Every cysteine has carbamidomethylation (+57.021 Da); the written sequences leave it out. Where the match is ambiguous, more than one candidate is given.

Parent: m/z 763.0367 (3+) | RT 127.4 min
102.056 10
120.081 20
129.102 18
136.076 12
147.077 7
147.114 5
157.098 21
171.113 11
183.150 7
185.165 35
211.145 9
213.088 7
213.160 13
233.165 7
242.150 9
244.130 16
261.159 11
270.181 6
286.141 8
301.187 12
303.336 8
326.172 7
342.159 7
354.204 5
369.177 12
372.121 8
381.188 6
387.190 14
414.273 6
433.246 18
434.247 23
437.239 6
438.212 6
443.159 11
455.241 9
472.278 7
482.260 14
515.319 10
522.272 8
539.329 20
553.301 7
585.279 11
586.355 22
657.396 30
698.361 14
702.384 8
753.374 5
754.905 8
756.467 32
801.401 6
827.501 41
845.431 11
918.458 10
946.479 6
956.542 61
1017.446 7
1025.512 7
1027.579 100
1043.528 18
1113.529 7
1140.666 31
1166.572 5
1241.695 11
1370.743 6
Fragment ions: y1 147.08, y2 244.13, y3 381.19, y4 438.21, y5 585.28, y6 698.36, y7 845.43, y8 946.48, y9 1043.53, y9++ 522.27, b2 213.16, b3 270.18, y9-H2O 1025.51, a2 185.17, internal VGE 286.14, internal FGH 342.16, internal IFGH 455.24, immonium E 102.06, immonium F 120.08
Match: LVGELEDTCINPTFIFGHPQ, probability 0.99
Share of listed intensity explained: 24% | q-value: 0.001 | Observed mass: 2286.088 Da

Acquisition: Peptides were generated by digestion with trypsin. Fragmentation technique: HCD.